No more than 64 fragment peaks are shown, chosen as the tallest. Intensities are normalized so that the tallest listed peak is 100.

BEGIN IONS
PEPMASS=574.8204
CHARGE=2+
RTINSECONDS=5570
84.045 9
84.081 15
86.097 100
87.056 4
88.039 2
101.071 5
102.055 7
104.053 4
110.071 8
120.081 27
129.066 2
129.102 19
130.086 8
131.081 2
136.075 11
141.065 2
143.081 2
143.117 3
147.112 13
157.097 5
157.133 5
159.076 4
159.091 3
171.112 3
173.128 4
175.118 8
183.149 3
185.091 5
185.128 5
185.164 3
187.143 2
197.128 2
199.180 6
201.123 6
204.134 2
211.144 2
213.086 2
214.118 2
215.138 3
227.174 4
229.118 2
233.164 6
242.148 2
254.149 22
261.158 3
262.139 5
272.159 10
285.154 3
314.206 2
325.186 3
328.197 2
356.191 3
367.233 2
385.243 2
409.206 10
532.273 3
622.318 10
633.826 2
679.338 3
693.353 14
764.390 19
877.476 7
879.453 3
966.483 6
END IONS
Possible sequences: {"ASLLAAGGVFDK": "99%"}
Modified residues: none; Chemical formula: C52H85N13O16; Monoisotopic mass: 1147.6237 Da; Mass error: +2.2 ppm; Intensity explained: 74%; Bonds covered: 8 of 11; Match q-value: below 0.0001; Protein: Zgc:152891 (zgc:152891, A0A671UZ76); Taxon: Sparus aurata; Observed mass: 1147.626 Da
Ion assignments: 84.081 (Imm-K-NH3), 86.097 (Imm-L/I), 88.039 (Imm-D), 101.071 (int. AG-CO), 120.081 (Imm-F), 129.066 (int. AG), 129.102 (y1-H2O), 130.086 (y1-NH3), 131.081 (a2), 141.065 (b2-H2O), 143.081 (int. AA), 147.112 (y1), 157.097 (int. GV), 157.133 (int. LA-CO), 159.076 (b2), 173.128 (int. SL-CO), 185.128 (int. LA), 199.180 (int. LL-CO), 201.123 (int. SL), 214.118 (int. GGV), 227.174 (int. LL), 254.149 (b3-H2O), 262.139 (y2), 272.159 (b3), 285.154 (int. AGGV), 314.206 (int. SLL), 367.233 (b4-H2O), 385.243 (b4), 409.206 (y3), 622.318 (y6), 693.353 (y7), 764.390 (y8), 877.476 (y9)

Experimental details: Sample organism: Sparus aurata. Sample conditions: material: skin mucus; treatment: hypoxia. The enzyme used for digestion was trypsin. Instrument = Q Exactive.